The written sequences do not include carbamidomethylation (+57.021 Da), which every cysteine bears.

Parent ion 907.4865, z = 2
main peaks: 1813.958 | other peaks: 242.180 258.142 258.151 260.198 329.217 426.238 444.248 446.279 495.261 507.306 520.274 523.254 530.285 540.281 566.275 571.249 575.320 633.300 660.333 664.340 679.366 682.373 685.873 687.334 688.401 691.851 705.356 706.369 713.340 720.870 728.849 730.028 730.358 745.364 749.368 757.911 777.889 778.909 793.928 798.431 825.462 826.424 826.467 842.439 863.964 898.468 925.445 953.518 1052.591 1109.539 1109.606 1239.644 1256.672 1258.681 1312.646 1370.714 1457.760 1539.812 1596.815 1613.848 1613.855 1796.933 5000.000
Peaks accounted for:
ion	m/z
b3	258.142
y2	260.198
b5-H2O	426.238
b5	444.248
y3	446.279
b6-H2O	540.281
internal HLEW	566.275
y4	575.320
y11++	685.873
b7-H2O	687.334
y5	688.401
b7	705.356
y12-NH3++	720.870
b8-NH3	745.364
b14++	777.889
y13++	778.909
y14-H2O++	798.431
y6	825.462
y15++	863.964
precursor-H2O++	898.468
y7	953.518
y8	1052.591
b11-NH3	1109.539
y9	1109.606
b12	1239.644
y10	1256.672
y11	1370.714
y12	1457.760
y13-NH3	1539.812
y14-NH3	1596.815
y14	1613.848
precursor	1813.958
Match: SIGVSNFGVQHLEWLK
Confidence: high
Also possible: n/a
PTMs: none
Mass error: +3.4 ppm
Bonds covered: 14 of 15
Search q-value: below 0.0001
Neutral mass: 1812.958 Da
Stretches of unproven order: L15-K16

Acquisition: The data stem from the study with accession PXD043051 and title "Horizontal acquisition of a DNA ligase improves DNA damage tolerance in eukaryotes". The analysed material came from Adineta vaga. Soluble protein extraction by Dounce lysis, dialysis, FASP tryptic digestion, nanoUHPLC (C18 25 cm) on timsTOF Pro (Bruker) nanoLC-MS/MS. Enzymatic digestion was performed using trypsin. The instrument in this experiment was timsTOF Pro.